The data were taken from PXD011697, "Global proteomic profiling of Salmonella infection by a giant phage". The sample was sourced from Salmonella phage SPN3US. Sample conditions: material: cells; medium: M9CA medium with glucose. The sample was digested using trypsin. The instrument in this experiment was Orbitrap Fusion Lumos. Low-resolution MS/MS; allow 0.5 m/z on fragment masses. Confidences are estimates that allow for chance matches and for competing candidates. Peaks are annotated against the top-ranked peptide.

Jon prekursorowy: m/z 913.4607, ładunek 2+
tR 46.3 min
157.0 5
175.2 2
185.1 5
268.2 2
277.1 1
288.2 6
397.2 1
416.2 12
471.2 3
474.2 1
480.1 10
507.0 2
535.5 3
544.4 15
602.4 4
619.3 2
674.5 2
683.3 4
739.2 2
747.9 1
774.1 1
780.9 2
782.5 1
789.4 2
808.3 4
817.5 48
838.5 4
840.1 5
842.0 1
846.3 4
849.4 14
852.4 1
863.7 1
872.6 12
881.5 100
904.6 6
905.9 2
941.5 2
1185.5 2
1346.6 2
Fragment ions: 157.0 (a2), 185.1 (b2), 416.2 (y3), 480.1 (y8^2+), 535.5 (y9-H2O^2+), 544.4 (y9^2+), 602.4 (y5), 683.3 (y11^2+), 904.6 (prec-H2O^2+), 941.5 (y8-NH3), 1185.5 (y10-NH3)
Leading candidate: ALM[+15.9949]EYDESLRGELRK (0.99)
Chemical formula: C77H128N22O27S
Intensity explained: 22%
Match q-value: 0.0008
Precursor neutral mass: 1824.907 Da
Residues whose order the peaks leave open: A1-L2, M3-E4, Y5-D6, S8-R10, G11-E12, L13-K15